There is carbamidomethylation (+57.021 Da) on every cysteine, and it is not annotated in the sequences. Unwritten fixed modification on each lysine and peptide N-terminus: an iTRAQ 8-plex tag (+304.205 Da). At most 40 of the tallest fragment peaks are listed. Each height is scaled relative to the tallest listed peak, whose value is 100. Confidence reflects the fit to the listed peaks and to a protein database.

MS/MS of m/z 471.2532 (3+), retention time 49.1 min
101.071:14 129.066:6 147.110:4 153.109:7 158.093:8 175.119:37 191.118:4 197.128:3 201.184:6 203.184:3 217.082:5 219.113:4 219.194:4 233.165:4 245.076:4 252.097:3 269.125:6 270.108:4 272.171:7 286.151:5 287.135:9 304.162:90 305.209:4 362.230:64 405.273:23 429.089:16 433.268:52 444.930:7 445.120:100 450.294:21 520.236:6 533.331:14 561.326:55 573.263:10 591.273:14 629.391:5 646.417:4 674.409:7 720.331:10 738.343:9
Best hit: GAQLFATDER 0.99
PTMs: only the fixed ones
Elemental formula: C54[13C]7H98N17[15N]O20
Precursor error: -2.3 ppm
Source protein: tRNA N6-adenosine threonylcarbamoyltransferase (Osgep, Q9WVS2)
Location: 281-290
Observed mass: 1410.738 Da
Order taken from the database: T7-D8
Peak labels: 304.162 y2, 362.230 b1, 561.326 b3, 433.268 b2, 175.119 y1, 405.273 a2, 591.273 y5, 101.071 immonium Q, 533.331 a3, 573.263 y5-H2O, 720.331 y6-H2O, 287.135 y2-NH3, 738.343 y6, 158.093 y1-NH3, 674.409 b4, 520.236 y4, 286.151 y2-H2O, 217.082 internal TD, 191.118 internal FA-CO, 646.417 a4, 219.113 internal FA, 245.076 internal DE, 305.209 tag ion

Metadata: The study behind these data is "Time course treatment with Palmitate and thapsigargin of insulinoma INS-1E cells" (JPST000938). The sample was taken from Rattus rattus. Proteins digested, iTRAQ 8-plex labelled, pooled, fractionated by liquid chromatography (fractions each run separately), analysed by LC-MS/MS on LTQ Orbitrap Velos. Conditions of this sample: material: INS-1E insulinoma cells; strain: INS-1E. The peptides result from digestion with trypsin. Instrument used: LTQ Orbitrap Velos. Fragmentation used: HCD.